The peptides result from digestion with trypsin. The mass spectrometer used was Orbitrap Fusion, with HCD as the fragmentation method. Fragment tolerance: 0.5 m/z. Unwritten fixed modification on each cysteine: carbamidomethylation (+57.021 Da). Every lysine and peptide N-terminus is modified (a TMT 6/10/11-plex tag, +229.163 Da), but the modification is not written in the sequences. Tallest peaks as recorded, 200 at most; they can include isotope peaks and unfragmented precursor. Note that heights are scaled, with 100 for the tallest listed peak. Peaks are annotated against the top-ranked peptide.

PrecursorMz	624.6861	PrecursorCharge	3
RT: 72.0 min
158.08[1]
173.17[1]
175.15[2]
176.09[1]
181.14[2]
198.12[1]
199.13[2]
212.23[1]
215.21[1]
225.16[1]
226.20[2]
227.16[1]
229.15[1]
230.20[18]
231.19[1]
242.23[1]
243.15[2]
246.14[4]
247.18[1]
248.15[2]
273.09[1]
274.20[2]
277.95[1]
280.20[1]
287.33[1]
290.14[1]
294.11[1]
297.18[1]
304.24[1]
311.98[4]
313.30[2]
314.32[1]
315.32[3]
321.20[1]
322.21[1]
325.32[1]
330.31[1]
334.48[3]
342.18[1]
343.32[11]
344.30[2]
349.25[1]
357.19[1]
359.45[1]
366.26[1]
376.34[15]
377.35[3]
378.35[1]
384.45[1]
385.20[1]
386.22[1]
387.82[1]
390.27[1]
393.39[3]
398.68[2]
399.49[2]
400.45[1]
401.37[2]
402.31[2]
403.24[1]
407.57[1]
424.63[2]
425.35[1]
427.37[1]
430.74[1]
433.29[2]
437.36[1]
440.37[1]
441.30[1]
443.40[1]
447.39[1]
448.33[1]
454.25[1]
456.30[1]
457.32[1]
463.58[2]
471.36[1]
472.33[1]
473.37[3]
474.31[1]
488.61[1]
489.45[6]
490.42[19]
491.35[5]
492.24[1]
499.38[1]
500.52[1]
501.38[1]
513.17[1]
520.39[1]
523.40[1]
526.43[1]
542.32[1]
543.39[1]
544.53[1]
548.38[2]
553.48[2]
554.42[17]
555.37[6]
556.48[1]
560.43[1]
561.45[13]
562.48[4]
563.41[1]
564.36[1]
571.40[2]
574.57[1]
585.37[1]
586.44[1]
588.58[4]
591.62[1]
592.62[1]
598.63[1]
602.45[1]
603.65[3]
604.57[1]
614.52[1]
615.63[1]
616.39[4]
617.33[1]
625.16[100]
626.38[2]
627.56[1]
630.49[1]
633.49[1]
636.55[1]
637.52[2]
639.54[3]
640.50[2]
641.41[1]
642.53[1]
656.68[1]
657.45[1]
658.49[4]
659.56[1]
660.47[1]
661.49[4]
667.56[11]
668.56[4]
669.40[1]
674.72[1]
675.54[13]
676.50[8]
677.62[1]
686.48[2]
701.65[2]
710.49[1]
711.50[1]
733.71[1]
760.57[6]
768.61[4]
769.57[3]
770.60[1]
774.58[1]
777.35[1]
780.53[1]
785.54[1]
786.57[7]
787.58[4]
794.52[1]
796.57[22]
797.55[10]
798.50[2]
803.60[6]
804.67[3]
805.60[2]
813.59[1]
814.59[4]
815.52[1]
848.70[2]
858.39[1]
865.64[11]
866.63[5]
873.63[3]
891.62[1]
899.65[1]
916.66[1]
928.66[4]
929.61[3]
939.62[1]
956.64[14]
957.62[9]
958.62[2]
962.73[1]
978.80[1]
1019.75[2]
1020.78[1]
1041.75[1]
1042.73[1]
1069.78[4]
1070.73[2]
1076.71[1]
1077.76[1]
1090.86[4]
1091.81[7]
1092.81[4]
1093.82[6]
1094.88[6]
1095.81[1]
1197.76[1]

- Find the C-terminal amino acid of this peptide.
  Residue: lysine (K).

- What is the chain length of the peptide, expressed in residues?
  Residues: 12.

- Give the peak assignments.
  376.34 = y1, 490.42 = y2, 561.45 = y3, 675.54 = y4, 803.60 = y5, 916.66 = y6, 1076.71 = y7, 603.65 = y8(2+), 343.32 = b1, 440.37 = b2, 554.42 = b3, 667.56 = b4, 796.57 = b5, 956.64 = b6, 1069.78 = b7, 1197.76 = b8, 473.37 = y2-NH3, 658.49 = y4-NH3, 786.57 = y5-NH3, 315.32 = a1, 639.54 = a4, 768.61 = a5, 377.35 = y1 isotope, 491.35 = y2 isotope, 555.37 = b3 isotope, 562.48 = y3 isotope, 659.56 = y4-NH3 isotope, 668.56 = b4 isotope, 676.50 = y4 isotope, 787.58 = y5-NH3 isotope, 797.55 = b5 isotope, 804.67 = y5 isotope, 957.62 = b6 isotope, 1070.73 = b7 isotope, 1077.76 = y7 isotope

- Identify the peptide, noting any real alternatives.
  LPNLECIQNANK [very high]